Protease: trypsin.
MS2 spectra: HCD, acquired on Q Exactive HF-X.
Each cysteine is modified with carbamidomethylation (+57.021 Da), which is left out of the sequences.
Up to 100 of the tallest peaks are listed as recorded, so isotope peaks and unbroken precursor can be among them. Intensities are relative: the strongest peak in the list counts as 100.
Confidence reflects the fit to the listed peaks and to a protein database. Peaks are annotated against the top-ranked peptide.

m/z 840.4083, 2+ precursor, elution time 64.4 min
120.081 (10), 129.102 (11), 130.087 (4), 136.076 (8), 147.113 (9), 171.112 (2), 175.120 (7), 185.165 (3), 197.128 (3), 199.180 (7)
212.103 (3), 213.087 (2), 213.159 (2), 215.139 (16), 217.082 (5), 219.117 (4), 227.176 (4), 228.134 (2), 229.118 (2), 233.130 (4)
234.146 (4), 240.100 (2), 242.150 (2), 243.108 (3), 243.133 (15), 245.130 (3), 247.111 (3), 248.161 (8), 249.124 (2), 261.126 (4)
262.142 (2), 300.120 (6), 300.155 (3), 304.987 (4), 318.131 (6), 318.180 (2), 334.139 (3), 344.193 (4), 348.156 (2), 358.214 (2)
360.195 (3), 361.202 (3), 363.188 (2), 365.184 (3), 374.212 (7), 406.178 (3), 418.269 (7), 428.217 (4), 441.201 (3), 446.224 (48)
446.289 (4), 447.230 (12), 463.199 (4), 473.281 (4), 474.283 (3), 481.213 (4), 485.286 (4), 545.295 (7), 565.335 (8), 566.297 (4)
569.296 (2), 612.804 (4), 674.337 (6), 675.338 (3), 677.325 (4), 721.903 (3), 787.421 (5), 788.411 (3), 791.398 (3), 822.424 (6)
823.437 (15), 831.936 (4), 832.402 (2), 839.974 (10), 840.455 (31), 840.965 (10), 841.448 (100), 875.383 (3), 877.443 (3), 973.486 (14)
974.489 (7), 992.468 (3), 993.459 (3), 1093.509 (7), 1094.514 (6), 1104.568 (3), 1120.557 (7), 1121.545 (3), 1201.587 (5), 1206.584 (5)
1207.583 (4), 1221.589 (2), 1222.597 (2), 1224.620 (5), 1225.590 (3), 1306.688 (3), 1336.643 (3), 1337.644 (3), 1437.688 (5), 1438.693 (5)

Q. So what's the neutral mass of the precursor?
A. 1678.802 Da. Working: subtract the proton mass 1.00728 from the m/z, then multiply by 2.

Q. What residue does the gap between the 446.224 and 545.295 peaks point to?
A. The spacing of 99.071 matches valine (V), whose residue mass is 99.068.

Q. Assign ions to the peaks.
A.
imm(F)	120.081
y(1)-H2O	129.102
y(1)-NH3	130.087
y(1)	147.113
a(2)	215.139
b(2)	243.133
y(2)	262.142
int PSD	300.120
int GEI	300.155
int TDT	318.131
int FGE	334.139
y(4)-H2O	428.217
b(4)-H2O	441.201
y(4)	446.224
y(4) isotope	447.230
y(5)	545.295
y(6)	674.337
y(6) isotope	675.338
y(7)	787.421
b(8)-H2O	875.383
y(9)	973.486
y(9) isotope	974.489
y(10)	1120.557
y(11)	1221.589
y(11) isotope	1222.597
y(12)	1336.643
y(12) isotope	1337.644
y(13)	1437.688
y(13) isotope	1438.693

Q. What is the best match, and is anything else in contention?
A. IETDTFGEIEVPSDK
Probability correct: 0.99
Could also be: none

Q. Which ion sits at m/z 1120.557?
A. Identity of m/z 1120.557: y(10) - the last 10 residues (FGEIEVPSDK), charge 1+.

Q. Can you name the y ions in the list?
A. y1, y2, y4, y5, y6, y7, y9, y10, y11, y12 and y13.

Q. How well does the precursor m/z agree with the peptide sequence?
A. The error is +4.9 ppm, given a calculated m/z of 840.4042.

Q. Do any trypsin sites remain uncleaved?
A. No.